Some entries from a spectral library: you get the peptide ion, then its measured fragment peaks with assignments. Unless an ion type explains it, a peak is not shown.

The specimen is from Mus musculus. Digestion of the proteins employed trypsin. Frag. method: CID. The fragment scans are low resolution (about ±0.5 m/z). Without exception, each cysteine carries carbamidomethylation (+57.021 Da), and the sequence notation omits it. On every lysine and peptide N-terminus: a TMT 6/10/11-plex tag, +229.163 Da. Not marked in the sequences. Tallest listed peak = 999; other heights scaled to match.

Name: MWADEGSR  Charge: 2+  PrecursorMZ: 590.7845
319.12 138 = y3+
448.07 999 = y4+
449.08 60 = y4+ isotope
547.14 62 = b2+
618.07 62 = b3+
733.06 993 = b4+
733.98 164 = b4+ isotope
820.14 155 = y7+
862.08 189 = b5+
1006.16 67 = b7+
Conf.: 0.90

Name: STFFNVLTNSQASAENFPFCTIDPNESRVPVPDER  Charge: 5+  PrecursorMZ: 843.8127
697.84 233 = y12++
710.24 999 = y18+++
712.09 131 = y6+ or b4+
755.28 187 = y13++
759.14 120 = y19+++
770.50 343 = b12++
811.79 116 = y14++
826.33 217 = b5+
827.23 59 = b5+ isotope
925.30 186 = b6+
1038.29 59 = b7+
1044.76 449 = b17++
1097.53 144 = y29+++
Conf.: 0.99

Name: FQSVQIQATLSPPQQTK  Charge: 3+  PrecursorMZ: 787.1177
464.29 706 = y6++
507.94 144 = y7++
566.21 136 = b8++
605.47 57 = y3+
616.65 105 = b9++
664.28 622 = b10-H2O++
673.50 177 = b10++
708.03 266 = b11-H2O++
716.95 999 = b11++
756.45 113 = b12-H2O++
762.09 84 = y12-H2O++
765.89 99 = b12++
770.65 568 = y12++
781.29 103 = p-H2O+++
830.24 81 = y5+
927.47 879 = y6+
932.37 41 = b6+
1014.45 238 = y7+
1015.35 59 = y7+ isotope
1432.76 174 = b11+
1433.86 65 = b11+ isotope
Conf.: 0.99

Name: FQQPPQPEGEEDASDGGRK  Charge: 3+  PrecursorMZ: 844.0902
323.97 342 = y4++
349.33 24 = a1+
376.36 48 = y1+
377.31 68 = b1+
378.26 14 = b1+ isotope
460.52 313 = y7++
505.35 125 = b2+
506.36 24 = b2+ isotope
582.59 84 = y9++
605.39 83 = a3+
629.38 22 = y4-NH3+
630.43 11 = y4-NH3+ isotope
633.37 505 = b3+
634.41 119 = b3+ isotope
646.41 94 = y4+
647.31 25 = y4+ isotope
675.62 259 = y11++ or b10-H2O++
730.49 30 = b4+
731.37 13 = b4+ isotope
788.83 157 = y13++
809.48 90 = b5-H2O+
838.51 153 = p-H2O+++
901.43 137 = y15++ or y7-H2O+
919.47 53 = y7+
920.48 17 = y7+ isotope
949.84 999 = y16++
955.50 139 = b6+
956.61 91 = b6+ isotope
1181.58 62 = b8+
1182.61 39 = b8+ isotope
1367.72 13 = b10+
1496.73 17 = b11+
1575.71 30 = y13+
1576.75 24 = y13+ isotope
1611.67 62 = b12+
1612.67 62 = b12+ isotope
1884.76 76 = b15+
1885.72 98 = b15+ isotope
Conf.: 0.99

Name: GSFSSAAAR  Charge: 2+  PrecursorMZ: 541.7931
175.18 241 = y1+
229.12 104 = y5-H2O++ or y2-NH3+
246.03 18 = y2+
259.18 40 = a1+
388.25 35 = y4+
475.17 83 = y5+
493.08 68 = a3+
503.17 58 = b3-H2O+
520.96 225 = b3+
532.66 999 = p-H2O++
562.13 99 = y6+
563.19 34 = y6+ isotope
608.24 128 = b4+
609.23 25 = b4+ isotope
677.13 127 = b5-H2O+
678.20 19 = b5-H2O+ isotope
695.19 213 = b5+
709.21 157 = y7+
748.19 27 = b6-H2O+
766.28 455 = b6+
767.28 68 = b6+ isotope
796.15 158 = y8+
796.98 17 = y8+ isotope
837.19 730 = b7+
838.16 92 = b7+ isotope
908.48 847 = b8+
Conf.: 0.99